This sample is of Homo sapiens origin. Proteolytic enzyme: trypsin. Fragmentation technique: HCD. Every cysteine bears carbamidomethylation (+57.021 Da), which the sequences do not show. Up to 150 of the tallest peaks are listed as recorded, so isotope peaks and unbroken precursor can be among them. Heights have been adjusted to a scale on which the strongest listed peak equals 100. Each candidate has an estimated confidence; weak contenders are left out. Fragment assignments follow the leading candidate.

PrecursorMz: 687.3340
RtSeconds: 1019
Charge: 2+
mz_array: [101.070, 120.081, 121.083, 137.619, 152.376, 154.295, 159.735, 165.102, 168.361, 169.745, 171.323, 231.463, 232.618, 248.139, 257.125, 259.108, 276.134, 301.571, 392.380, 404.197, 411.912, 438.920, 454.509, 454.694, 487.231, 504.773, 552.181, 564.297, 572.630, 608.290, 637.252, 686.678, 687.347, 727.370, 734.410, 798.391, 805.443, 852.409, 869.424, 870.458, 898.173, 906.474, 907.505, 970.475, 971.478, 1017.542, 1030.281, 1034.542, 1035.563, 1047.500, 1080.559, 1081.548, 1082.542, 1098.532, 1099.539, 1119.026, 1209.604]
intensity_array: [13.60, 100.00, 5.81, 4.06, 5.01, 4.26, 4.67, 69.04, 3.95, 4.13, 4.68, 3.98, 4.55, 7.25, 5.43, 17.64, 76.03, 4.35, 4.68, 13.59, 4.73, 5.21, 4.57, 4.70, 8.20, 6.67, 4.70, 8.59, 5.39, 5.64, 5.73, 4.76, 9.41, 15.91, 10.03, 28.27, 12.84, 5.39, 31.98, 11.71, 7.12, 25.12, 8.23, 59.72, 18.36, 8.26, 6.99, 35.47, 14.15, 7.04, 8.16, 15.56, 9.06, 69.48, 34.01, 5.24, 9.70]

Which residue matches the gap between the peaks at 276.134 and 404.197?
It works out to 128.063, which fits glutamine (Q) (residue mass 128.059).

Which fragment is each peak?
120.081  imm(F)
276.134  b2
1098.532  y9
970.475  y8
1034.542  y9-CH4SO
1099.539  y9 13C
869.424  y7
798.391  y6
906.474  y8-CH4SO
971.478  y8 13C
259.108  b2-NH3
727.370  y5
101.070  imm(Q)
404.197  b3
564.297  y4
487.231  b4-H2O
248.139  a2
121.083  imm(F) 13C
257.125  int. QQ
852.409  y7-NH3

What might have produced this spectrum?
FQQTAAYRNM[+15.9949]K, 99%

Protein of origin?
Leucine zipper transcription factor-like protein 1 (LZTFL1, Q9NQ48), residues 265 to 275.

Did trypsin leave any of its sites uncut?
Yes, 1: after R8.